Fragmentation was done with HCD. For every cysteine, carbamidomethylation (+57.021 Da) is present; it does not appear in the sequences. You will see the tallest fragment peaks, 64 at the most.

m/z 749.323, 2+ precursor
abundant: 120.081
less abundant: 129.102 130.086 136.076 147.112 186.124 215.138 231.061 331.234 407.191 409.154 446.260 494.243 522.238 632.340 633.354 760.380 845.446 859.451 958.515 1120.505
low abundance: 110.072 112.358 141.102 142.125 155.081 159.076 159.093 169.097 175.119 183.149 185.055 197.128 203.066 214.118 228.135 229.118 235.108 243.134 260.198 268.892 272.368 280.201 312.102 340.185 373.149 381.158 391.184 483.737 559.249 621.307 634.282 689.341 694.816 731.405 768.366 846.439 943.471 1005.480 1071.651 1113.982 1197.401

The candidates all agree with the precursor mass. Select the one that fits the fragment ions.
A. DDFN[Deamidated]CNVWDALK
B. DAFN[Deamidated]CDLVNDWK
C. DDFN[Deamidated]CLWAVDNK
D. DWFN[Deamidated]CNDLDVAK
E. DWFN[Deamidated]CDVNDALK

A fits best.

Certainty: 95%
Fragment matches:
120.081 Imm-F
1120.505 y9
632.340 y5
147.112 y1
845.446 y7
231.061 b2
494.243 y8-H2O 2+
129.102 y1-H2O
446.260 y4
186.124 internal NV-CO
130.086 y1-NH3
331.234 y3
1005.480 y8
260.198 y2
203.066 a2
214.118 internal NV
373.149 internal WDA
634.282 y10 2+
731.405 y6
159.093 Imm-W